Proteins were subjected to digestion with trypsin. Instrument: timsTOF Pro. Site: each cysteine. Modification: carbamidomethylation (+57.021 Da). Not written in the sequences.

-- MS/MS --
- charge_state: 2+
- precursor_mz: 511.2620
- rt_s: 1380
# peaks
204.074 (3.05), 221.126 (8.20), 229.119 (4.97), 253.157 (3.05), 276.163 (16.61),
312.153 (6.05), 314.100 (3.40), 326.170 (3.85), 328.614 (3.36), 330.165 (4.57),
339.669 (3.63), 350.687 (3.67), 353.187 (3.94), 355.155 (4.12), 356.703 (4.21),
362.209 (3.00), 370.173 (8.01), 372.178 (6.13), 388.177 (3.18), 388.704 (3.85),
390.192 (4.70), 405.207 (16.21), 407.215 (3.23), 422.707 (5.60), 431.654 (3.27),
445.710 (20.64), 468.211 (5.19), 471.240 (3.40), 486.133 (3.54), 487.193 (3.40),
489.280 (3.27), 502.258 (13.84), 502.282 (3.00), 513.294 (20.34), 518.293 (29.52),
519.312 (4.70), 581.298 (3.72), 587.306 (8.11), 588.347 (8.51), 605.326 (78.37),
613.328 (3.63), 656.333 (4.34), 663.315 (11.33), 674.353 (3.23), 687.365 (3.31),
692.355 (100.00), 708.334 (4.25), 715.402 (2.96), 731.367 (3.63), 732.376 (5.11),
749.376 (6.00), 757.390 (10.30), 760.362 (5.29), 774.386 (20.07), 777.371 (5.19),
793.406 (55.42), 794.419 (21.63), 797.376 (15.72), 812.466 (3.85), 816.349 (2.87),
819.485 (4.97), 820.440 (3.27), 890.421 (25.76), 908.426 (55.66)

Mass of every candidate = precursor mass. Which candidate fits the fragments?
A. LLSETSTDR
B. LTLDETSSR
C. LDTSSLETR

Answer: C
Matched fragment ions of the b and y series: 2 for A, 2 for B and 9 for C.

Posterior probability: 99%
Annotated peaks: y6 at 692.355; y5 at 605.326; y8 at 908.426; y7 at 793.406; y4 at 518.293; y8-H2O at 890.421; y8-H2O^2 at 445.710; y2 at 276.163; y3 at 405.207; parent-H2O^2 at 502.258; y5-H2O at 587.306; b3-H2O at 312.153; b2 at 229.119; b3 at 330.165; y6-H2O at 674.353; y3-NH3 at 388.177